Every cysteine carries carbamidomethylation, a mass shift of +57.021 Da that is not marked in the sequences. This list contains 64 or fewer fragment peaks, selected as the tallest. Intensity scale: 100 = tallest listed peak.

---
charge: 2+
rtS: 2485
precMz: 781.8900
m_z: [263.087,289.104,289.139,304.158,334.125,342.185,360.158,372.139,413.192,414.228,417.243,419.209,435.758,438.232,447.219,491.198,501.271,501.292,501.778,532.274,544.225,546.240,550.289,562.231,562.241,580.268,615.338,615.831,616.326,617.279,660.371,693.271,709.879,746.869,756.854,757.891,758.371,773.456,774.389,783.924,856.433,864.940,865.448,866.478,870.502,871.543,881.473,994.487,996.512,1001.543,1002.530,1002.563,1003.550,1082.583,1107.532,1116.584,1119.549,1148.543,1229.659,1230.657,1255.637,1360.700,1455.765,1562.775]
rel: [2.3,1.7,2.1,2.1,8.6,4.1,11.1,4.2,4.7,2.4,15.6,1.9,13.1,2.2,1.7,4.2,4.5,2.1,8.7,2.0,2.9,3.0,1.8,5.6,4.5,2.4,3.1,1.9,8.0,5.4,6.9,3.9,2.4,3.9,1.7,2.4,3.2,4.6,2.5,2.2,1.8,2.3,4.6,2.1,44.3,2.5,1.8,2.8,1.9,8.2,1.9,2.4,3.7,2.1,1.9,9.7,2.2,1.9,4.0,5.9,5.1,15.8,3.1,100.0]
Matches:
  AMMLDMPLKDIER (very high)
Mods: none | Formula: C66H115N17O20S3 | Calculated mass: 1561.7666 Da | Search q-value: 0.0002 | Species: Caulobacter vibrioides | Neutral mass: 1561.765 Da
Identified fragments:
304.158 y2
334.125 b3
342.185 MPL internal
360.158 MLD internal
417.243 y3
435.758 y7^2
491.198 MMLD internal
501.271 y8^2
532.274 y4
544.225 b5-18
562.241 b5
615.338 y10^2
660.371 y5
693.271 b6
773.456 y6
870.502 y7
1001.543 y8
1116.584 y9
1229.659 y10
1230.657 y10 iso1
1360.700 y11
1562.775 precursor

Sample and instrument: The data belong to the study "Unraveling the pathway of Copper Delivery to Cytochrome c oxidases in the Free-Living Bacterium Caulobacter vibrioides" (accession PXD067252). The sample material stems from Caulobacter vibrioides NA1000. Digestion of the proteins employed trypsin. Instrument | timsTOF Pro.